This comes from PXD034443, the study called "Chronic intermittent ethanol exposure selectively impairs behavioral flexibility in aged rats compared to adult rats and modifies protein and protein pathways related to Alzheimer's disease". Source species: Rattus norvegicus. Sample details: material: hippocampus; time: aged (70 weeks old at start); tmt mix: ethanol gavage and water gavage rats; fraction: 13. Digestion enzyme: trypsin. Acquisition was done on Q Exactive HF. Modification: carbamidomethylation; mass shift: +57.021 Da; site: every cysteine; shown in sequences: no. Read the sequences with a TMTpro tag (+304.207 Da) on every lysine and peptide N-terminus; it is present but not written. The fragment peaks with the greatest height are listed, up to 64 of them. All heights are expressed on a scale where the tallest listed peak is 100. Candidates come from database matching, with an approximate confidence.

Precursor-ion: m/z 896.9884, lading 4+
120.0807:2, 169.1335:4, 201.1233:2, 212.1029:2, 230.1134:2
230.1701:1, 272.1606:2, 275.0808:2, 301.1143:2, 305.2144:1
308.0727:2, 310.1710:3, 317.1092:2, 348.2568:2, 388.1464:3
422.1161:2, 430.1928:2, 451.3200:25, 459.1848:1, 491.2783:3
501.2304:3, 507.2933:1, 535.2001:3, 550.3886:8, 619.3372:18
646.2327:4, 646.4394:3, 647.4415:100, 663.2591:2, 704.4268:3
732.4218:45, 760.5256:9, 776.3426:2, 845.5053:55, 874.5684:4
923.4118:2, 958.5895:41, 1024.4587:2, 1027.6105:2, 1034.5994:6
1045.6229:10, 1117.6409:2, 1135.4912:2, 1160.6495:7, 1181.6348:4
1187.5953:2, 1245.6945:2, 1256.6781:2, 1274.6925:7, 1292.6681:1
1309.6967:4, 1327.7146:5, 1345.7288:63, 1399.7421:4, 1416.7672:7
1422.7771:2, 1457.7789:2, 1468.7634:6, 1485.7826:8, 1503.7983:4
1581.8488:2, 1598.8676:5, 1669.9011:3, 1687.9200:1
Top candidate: GEQILLSDNAASLAVQTFLQM(ox)CNLPVK
Confidence: 99%
Molecular formula: C145[13C]14H264N36[15N]4O48S2
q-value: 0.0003
From protein: Metaxin 2 (Mtx2, A0A8I5ZX94)
Protein positions: 30-56
Precursor neutral mass: 3583.924 Da
Order taken from the database: G1-E2, L13-A14, V15-F18
Annotation: 120.08 F immonium, 201.12 int LS, 212.10 int QT-H2O, 230.11 int QT, 272.16 int ASL, 275.08 int CN, 301.11 int DNA, 305.21 intact tag, 308.07 int M(ox)C, 317.11 int SDN, 388.15 int SDNA, 422.12 int M(ox)CN, 430.19 int LSDN, 451.32 y1, 491.28 b2, 535.20 int M(ox)CNL, 550.39 y2, 619.34 b3, 647.44 y3, 704.43 a4, 732.42 b4, 760.53 y4, 845.51 b5, 874.57 y5, 958.59 b6, 1027.61 b7-H2O, 1034.60 y6, 1045.62 b7, 1117.64 y7-CH4SO, 1160.65 b8, 1181.63 y7, 1245.69 y8-CH4SO, 1256.68 b9-H2O, 1274.69 b9, 1292.67 y8-NH3, 1309.70 y8, 1327.71 b10-H2O, 1345.73 b10, 1399.74 b11-NH3, 1416.77 b11, 1422.78 y9, 1485.78 b12-H2O, 1503.80 b12, 1598.87 b13-H2O, 1669.90 b14-H2O, 1687.92 b14